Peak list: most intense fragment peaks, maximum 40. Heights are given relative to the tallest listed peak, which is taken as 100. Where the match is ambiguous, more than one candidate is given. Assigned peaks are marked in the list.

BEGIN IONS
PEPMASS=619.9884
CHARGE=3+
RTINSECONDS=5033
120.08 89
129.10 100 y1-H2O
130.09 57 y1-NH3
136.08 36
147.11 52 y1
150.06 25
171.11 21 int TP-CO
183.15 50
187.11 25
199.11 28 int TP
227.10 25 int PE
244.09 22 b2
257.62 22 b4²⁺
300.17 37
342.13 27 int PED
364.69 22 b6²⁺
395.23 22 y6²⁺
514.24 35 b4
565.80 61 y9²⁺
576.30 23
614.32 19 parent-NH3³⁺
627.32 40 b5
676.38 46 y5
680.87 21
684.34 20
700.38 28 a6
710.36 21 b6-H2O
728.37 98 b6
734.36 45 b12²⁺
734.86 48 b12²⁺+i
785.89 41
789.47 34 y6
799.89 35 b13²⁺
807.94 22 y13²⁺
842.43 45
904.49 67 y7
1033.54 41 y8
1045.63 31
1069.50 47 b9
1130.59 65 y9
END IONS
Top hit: DQNRLTPEDIERMIK
ID confidence: firm, 99%
Mods: none
Theoretical neutral mass: 1856.9414 Da
Mass error: +1.0 ppm
Measured neutral mass: 1856.943 Da

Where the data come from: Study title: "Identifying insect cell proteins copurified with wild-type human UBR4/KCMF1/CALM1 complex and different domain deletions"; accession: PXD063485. Sampled organism(s): Trichoplusia ni. Sample conditions: strain: High Five cells; material: purified recombinant human UBR4/KCMF1/CALM1 complex with copurified insect proteins; extract: HisTrap affinity and size-exclusion purification. For digestion, Asp-N was used. For these measurements the instrument was Orbitrap Exploris 480 and fragmentation was done by HCD.